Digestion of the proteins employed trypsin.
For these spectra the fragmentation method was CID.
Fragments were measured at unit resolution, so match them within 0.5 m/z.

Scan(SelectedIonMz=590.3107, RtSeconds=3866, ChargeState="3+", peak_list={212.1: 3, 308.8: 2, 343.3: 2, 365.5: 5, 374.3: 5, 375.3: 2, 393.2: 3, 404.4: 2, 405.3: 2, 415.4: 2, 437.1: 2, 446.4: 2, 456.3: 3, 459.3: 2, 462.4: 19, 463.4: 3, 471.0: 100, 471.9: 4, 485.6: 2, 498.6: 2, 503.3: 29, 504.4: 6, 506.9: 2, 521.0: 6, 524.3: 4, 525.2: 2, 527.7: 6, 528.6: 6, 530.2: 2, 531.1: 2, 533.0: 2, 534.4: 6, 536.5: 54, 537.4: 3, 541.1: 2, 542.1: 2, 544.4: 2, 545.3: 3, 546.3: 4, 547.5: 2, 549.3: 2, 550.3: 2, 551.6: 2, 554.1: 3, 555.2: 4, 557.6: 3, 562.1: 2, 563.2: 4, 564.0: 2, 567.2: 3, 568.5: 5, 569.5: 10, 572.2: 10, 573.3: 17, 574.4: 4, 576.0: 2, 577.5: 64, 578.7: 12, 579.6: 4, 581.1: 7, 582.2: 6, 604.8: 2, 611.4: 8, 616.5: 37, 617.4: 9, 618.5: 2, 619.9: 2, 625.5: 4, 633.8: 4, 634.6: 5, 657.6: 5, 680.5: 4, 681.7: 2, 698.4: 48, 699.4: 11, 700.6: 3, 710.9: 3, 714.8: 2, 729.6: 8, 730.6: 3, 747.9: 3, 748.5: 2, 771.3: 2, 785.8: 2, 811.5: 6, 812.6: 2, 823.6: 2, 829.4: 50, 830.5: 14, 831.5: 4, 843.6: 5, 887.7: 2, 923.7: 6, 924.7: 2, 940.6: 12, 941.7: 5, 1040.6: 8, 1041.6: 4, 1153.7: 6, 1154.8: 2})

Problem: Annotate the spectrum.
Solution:
374.3 → y3
503.3 → y4
616.5 → y5
729.6 → y6
843.6 → y7
940.6 → y8
471.0 → y8(2+)
536.5 → y9(2+)
657.6 → y11(2+)
456.3 → b4
569.5 → b5
1040.6 → b9
1153.7 → b10
577.5 → b10(2+)
698.4 → b6 or b12(2+)
829.4 → b7 or y14(2+)
504.4 → y4 13C
617.4 → y5 13C
730.6 → y6 13C
941.7 → y8 13C
1041.6 → b9 13C
1154.8 → b10 13C

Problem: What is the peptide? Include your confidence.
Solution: (pyro)-QKDTLEMPNLIEVQK
Confidence: near certain

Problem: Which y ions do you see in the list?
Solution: y3, y4, y5, y6, y7, y8, y9 and y11.